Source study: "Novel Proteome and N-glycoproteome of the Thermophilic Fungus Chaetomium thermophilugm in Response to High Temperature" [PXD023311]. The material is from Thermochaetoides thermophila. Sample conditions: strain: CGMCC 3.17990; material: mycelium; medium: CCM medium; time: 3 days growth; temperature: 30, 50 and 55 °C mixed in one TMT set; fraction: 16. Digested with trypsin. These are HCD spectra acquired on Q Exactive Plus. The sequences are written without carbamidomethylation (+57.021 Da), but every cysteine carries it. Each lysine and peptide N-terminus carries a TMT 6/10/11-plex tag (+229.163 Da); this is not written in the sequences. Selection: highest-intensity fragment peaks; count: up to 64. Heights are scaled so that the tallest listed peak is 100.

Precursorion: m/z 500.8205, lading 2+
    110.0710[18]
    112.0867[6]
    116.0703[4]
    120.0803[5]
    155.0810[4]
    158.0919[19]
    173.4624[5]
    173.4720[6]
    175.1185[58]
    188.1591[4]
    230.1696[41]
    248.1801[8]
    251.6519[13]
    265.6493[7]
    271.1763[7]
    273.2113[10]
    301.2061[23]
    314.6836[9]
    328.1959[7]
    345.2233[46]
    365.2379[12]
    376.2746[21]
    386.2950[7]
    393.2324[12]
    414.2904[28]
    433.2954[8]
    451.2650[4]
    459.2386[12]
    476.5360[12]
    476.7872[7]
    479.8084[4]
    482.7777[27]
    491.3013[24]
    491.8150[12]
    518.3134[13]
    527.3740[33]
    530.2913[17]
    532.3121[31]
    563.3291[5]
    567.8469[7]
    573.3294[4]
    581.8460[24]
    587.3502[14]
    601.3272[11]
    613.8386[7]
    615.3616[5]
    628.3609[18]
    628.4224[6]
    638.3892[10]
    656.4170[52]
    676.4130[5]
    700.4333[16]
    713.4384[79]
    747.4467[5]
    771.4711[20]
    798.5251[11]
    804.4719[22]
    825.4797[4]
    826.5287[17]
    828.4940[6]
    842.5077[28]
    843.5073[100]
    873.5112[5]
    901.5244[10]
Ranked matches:
1. ALIEGIR (leaning, 75%)
2. AILEGLR (doubtful, 10%)
3. ALLEGLR (doubtful, 10%)
What each peak is for the leading candidate: 713.4384 is b5, 175.1185 is y1, 656.4170 is b4, 345.2233 is y3, 230.1696 is intact tag, 527.3740 is b3, 414.2904 is b2, 301.2061 is b1, 158.0919 is y1-NH3, 826.5287 is b6, 700.4333 is y6, 587.3502 is y5, 491.8150 is parent-H2O 2+, 798.5251 is a6, 273.2113 is a1, 386.2950 is a2, 328.1959 is y3-NH3, 271.1763 is y2-NH3, 628.4224 is a4, 112.0867 is immonium R-NH3